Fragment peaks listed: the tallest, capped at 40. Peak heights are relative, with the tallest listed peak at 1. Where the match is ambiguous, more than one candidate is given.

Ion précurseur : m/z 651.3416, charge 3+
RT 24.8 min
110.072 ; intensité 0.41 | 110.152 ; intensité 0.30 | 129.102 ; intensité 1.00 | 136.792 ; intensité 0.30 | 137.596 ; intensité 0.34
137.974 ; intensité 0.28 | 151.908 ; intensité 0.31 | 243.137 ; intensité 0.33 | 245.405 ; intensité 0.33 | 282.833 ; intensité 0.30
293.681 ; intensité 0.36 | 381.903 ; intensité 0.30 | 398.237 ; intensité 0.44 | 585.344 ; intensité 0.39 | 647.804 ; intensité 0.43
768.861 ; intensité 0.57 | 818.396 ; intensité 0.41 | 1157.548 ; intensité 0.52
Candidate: IAREEAEEASAHLEVLGK
Conf.: tentative
Close rivals: n/a
Interpreted peaks:
- 110.072: immonium H
- 129.102: y1-H2O
- 398.237: y7²⁺
- 647.804: b12²⁺
- 768.861: b14²⁺
- 818.396: b15²⁺
- 1157.548: b11

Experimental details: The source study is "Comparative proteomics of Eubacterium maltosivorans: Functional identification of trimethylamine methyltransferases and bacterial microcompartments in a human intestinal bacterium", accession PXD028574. The sample under study is from Eubacterium maltosivorans. Conditions of this sample: material: cells; medium: basal medium with 2.5 g/L peptone and 2.5 g/L yeast extract; time: late exponential phase. Protein digestion was performed with trypsin. Precursors were fragmented using HCD; instrument: Orbitrap Exploris 480.